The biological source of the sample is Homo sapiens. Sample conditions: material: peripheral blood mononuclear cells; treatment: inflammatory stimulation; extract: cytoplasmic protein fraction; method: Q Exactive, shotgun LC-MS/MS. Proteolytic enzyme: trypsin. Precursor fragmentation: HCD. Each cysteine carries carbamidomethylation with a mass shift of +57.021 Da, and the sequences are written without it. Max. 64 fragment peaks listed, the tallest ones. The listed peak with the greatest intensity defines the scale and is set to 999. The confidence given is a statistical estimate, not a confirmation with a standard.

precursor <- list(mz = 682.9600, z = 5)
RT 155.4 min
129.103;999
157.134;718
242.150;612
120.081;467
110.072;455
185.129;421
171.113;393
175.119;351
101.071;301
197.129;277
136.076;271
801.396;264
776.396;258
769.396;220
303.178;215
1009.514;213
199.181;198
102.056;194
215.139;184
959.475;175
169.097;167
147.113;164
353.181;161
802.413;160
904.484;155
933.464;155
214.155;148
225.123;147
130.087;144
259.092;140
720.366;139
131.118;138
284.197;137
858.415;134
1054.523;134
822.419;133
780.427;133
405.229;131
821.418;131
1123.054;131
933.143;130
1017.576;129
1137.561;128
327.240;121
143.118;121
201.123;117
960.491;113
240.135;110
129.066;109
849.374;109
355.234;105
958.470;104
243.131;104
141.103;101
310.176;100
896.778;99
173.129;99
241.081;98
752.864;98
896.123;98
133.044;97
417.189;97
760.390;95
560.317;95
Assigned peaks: {"y1+ +R": 175.119, "y2+ +Q": 303.178, "y4+ +KE": 560.317, "y6+ +SE": 776.396, "y7+ +K": 904.484, "y8+ +L": 1017.576, "y17++": 1054.523, "y18++ +H": 1123.054, "y22+++": 896.123, "b2+ +IG": 171.113, "b3+ +A": 242.150, "b4+ +L": 355.234, "b14++": 780.427, "a2+": 143.118, "a3+": 214.155, "a4+": 327.240, "Q immonium": 101.071, "E immonium": 102.056, "H immonium": 110.072, "C(cam) immonium": 133.044}
Possible peptides:
- IGALQLQLSQLHEQCSSLEKELKSEKEQR with an M+1 precursor (confidence 80%)
- another sequence or form (confidence 20%)